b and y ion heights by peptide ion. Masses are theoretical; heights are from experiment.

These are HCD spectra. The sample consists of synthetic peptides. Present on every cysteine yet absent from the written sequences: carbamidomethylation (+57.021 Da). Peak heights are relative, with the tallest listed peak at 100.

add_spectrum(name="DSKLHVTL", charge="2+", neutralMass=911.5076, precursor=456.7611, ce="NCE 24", moz=[132.1019, 203.0663, 233.1496, 291.1557, 331.1612, 332.2180, 340.6899, 355.7316, 391.2138, 399.2476, 444.2453, 469.2769, 581.3042, 582.3610, 680.3726, 710.4559, 781.4203, 797.4880], relInt=[12, 8, 87, 6, 3, 8, 24, 12, 100, 65, 6, 8, 25, 4, 42, 6, 5, 1], ann=["y1", "b2", "y2", "b5^2", "b3", "y3", "b6^2", "y6^2", "b7^2", "y7^2", "b4", "y4", "b5", "y5", "b6", "y6", "b7", "y7"])

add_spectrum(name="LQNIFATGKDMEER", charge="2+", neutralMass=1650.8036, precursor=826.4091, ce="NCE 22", moz=[175.1190, 242.1499, 304.1616, 356.1928, 469.2769, 564.2446, 592.2742, 616.3453, 679.2715, 687.3824, 705.8377, 769.8670, 807.3665, 864.3880, 965.4357, 1036.4728, 1088.5735, 1183.5413, 1296.6252, 1348.6566, 1410.6682, 1477.6991], relInt=[13, 35, 26, 45, 29, 20, 9, 7, 10, 7, 63, 23, 11, 33, 39, 41, 12, 100, 16, 16, 18, 8], ann=["y1", "b2", "y2", "b3", "b4", "y4", "y10^2", "b5", "y5", "b6", "y12^2", "y13^2", "y6", "y7", "y8", "y9", "b10", "y10", "y11", "b12", "y12", "b13"])

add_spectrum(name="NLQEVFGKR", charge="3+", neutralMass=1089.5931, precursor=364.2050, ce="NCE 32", moz=[175.1190, 180.6213, 228.1343, 254.1555, 303.2139, 303.6897, 360.2354, 368.2110, 432.2403, 507.3038, 606.3722, 735.4148, 863.4734], relInt=[100, 4, 3, 19, 10, 8, 56, 3, 2, 53, 25, 12, 2], ann=["y1", "y3^2", "b2", "y4^2", "y2", "y5^2", "y3", "y6^2", "y7^2", "y4", "y5", "y6", "y7"])

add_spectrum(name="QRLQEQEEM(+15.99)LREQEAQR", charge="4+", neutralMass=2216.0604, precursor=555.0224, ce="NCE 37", moz=[143.0871, 175.1190, 199.6292, 263.6584, 285.1670, 303.1775, 328.1797, 374.2146, 392.2090, 398.2510, 456.7303, 458.7334, 503.2572, 515.2755, 526.3096, 572.2774, 588.7932, 615.2916, 631.3158, 653.3145, 655.3522, 697.0079, 717.8357, 729.3619, 760.3584, 781.8650, 783.4108, 846.3863, 912.4534, 1041.4960], relInt=[2, 76, 7, 18, 55, 21, 23, 78, 5, 80, 3, 43, 32, 89, 94, 2, 60, 5, 28, 79, 100, 3, 73, 4, 37, 15, 22, 7, 8, 2], ann=["b2^2", "y1", "b3^2", "b4^2", "b2", "y2", "b5^2", "y3", "b6^2", "b3", "b7^2", "y7^2", "y4", "y8^2", "b4", "b13^3", "y9^2", "b14^3", "y5", "y10^2", "b5", "y16^3", "y11^2", "b11^2", "y6", "y12^2", "b6", "y13^2", "b7", "b8"])

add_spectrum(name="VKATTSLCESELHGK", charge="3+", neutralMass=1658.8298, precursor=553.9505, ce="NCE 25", moz=[147.1128, 204.1343, 228.1707, 251.1552, 299.2078, 335.6796, 341.1932, 400.2009, 431.2286, 454.2773, 480.2162, 495.7499, 536.7582, 539.2659, 580.2742, 583.3198, 588.3351, 603.7872, 630.7981, 670.3519, 681.3219, 701.4192, 716.8405, 728.8586, 757.3694, 780.8879, 799.3945, 861.4499, 959.4251, 990.4924, 1072.5092, 1159.5413], relInt=[6, 13, 19, 4, 4, 5, 8, 1, 3, 5, 17, 2, 5, 2, 6, 6, 8, 1, 14, 21, 15, 10, 100, 4, 2, 12, 20, 3, 22, 1, 4, 3], ann=["y1", "y2", "b2", "b5^2", "b3", "y6^2", "y3", "y7^2", "b8^2", "y4", "y8^2", "b9^2", "y9^2", "b10^2", "y10^2", "y5", "b6", "b11^2", "y11^2", "y6", "y12^2", "b7", "y13^2", "b13^2", "b14^2", "y14^2", "y7", "b8", "y8", "b9", "y9", "y10"])

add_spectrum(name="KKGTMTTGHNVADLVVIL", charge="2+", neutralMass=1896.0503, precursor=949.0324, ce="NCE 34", moz=[132.1019, 245.1860, 257.1972, 471.7449, 528.7664, 546.3068, 578.3006, 613.8192, 647.3545, 671.3326, 727.8746, 741.9029, 748.4022, 777.4089, 805.4236, 826.9431, 883.4851, 942.4825, 1056.5255, 1155.5939, 1226.6310, 1341.6580, 1454.7421], relInt=[1, 8, 7, 2, 15, 4, 21, 15, 4, 94, 100, 2, 3, 86, 3, 37, 8, 5, 4, 3, 2, 2, 2], ann=["y1", "y2", "b2", "b9^2", "b10^2", "b5", "b11^2", "b12^2", "b6", "b13^2", "b14^2", "y14^2", "b7", "b15^2", "b8", "b16^2", "b17^2", "b9", "b10", "b11", "b12", "b13", "b14"])

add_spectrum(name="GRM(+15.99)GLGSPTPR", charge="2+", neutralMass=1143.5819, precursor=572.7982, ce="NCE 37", moz=[175.1190, 214.1299, 272.1717, 361.1653, 373.2194, 470.2722, 557.3042, 614.3256, 675.3243, 727.4097, 784.4312, 873.4247, 931.4666], relInt=[58, 37, 33, 4, 6, 50, 28, 100, 19, 21, 84, 16, 8], ann=["y1", "b2", "y2", "b3", "y3", "y4", "y5", "y6", "b7", "y7", "y8", "b9", "y9"])

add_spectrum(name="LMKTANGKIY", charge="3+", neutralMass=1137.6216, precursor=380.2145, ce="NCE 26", moz=[182.0812, 245.1318, 273.1594, 295.1652, 422.7391, 447.7558, 474.2745, 479.2811, 480.2816, 513.2761, 545.3116, 594.3246, 665.3617, 766.4094, 844.4709, 894.5043], relInt=[41, 3, 1, 12, 15, 49, 2, 2, 12, 100, 3, 8, 9, 36, 7, 4], ann=["y1", "b2", "b5^2", "y2", "b8^2", "y8^2", "b4", "b9^2", "y4", "y9^2", "b5", "y5", "y6", "y7", "b8", "y8"])

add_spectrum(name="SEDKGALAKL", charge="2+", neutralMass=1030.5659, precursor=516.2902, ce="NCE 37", moz=[132.1019, 217.0819, 260.1969, 331.2340, 332.1089, 350.7394, 408.2529, 444.3181, 450.7429, 515.3552, 517.2253, 572.3766, 588.2624, 700.4716, 701.3464, 772.3835, 815.4985], relInt=[34, 66, 100, 27, 23, 5, 9, 8, 5, 6, 21, 29, 82, 16, 44, 37, 25], ann=["y1", "b2", "y2", "y3", "b3", "y7^2", "y8^2", "y4", "b9^2", "y5", "b5", "y6", "b6", "y7", "b7", "b8", "y8"])

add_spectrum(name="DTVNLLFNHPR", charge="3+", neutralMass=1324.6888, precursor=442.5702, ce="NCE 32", moz=[175.1190, 217.0819, 272.1717, 392.2166, 409.2306, 523.2736, 670.3420, 783.4260], relInt=[92, 22, 41, 14, 27, 45, 100, 70], ann=["y1", "b2", "y2", "y6^2", "y3", "y4", "y5", "y6"])

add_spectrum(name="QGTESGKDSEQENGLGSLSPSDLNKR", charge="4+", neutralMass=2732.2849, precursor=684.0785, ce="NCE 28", moz=[175.1190, 186.0873, 287.1350, 415.2299, 416.1776, 417.2568, 458.7460, 510.2174, 515.2880, 530.3409, 558.8040, 572.2955, 587.3148, 643.8568, 645.3679, 672.3675, 724.3002, 729.3890, 744.3681, 773.3788, 793.9103, 816.3930, 829.4526, 850.0756, 857.9396, 869.0827, 916.4847, 1173.6222], relInt=[5, 7, 7, 82, 3, 3, 35, 5, 13, 8, 13, 5, 74, 14, 3, 36, 5, 41, 15, 23, 24, 7, 100, 6, 10, 7, 34, 6], ann=["y1", "b2", "b3", "y7^2", "b4", "y3", "y8^2", "b10^2", "y9^2", "y4", "y10^2", "y16^3", "y11^2", "y12^2", "y5", "y13^2", "b14^2", "y14^2", "y21^3", "y22^3", "y15^2", "y23^3", "y7", "y24^3", "y16^2", "y25^3", "y8", "y11"])

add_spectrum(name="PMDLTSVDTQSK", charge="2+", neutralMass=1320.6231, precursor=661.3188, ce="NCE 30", moz=[147.1128, 229.1005, 234.1448, 344.1275, 362.2034, 457.2115, 463.2511, 547.2722, 558.2592, 578.2780, 645.2913, 677.3464, 764.3785, 859.3866, 865.4261, 978.5102, 1093.5371, 1224.5776], relInt=[16, 36, 19, 100, 10, 27, 27, 3, 10, 30, 4, 15, 46, 7, 66, 26, 68, 30], ann=["y1", "b2", "y2", "b3", "y3", "b4", "y4", "y10^2", "b5", "y5", "b6", "y6", "y7", "b8", "y8", "y9", "y10", "y11"])

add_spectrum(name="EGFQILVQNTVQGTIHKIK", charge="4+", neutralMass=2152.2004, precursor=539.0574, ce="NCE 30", moz=[147.1128, 260.1969, 388.2918, 456.2649, 462.1983, 462.7849, 489.2877, 512.3191, 525.3508, 562.8430, 575.2824, 619.8644, 675.3932, 683.8937, 688.3665, 733.4279, 789.9699, 796.5040, 924.5625], relInt=[21, 12, 8, 5, 7, 11, 3, 18, 11, 17, 46, 49, 99, 72, 100, 24, 7, 21, 15], ann=["y1", "y2", "y3", "y12^3", "b4", "y8^2", "y13^3", "y9^2", "y4", "y10^2", "b5", "y11^2", "y18^3", "y12^2", "b6", "y13^2", "y14^2", "y7", "y8"])